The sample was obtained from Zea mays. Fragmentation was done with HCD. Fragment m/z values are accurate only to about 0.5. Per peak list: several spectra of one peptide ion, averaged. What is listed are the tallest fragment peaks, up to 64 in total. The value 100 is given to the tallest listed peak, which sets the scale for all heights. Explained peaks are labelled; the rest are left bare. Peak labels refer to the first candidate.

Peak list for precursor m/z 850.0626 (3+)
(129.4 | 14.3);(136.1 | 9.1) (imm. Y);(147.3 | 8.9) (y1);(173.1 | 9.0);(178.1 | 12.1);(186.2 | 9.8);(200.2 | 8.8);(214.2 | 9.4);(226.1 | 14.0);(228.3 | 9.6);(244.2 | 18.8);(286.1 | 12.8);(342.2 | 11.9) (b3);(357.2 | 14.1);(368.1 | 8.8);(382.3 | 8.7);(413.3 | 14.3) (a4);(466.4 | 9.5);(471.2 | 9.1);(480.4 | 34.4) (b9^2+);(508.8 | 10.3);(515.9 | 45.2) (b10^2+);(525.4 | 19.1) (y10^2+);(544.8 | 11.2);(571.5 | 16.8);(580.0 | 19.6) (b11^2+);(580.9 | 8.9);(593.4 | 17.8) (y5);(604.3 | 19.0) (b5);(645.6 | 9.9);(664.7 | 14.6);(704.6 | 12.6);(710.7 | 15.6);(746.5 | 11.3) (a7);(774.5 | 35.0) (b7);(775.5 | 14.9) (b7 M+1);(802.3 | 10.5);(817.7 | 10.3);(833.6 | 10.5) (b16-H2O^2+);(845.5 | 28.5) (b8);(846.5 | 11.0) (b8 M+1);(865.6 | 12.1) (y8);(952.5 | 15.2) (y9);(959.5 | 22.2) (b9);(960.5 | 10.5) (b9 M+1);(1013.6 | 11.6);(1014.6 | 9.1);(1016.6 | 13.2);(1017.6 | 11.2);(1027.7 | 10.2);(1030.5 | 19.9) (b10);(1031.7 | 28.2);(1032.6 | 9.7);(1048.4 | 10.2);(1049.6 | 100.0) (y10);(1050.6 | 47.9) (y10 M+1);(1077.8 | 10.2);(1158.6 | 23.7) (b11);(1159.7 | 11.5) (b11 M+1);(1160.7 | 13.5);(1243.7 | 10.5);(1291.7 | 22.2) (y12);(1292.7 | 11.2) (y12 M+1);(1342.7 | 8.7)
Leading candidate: M[+15.9949]GHVYGLANAQVNQPSGSQSTEEK
Probability: 99%
Mods: oxidation on M1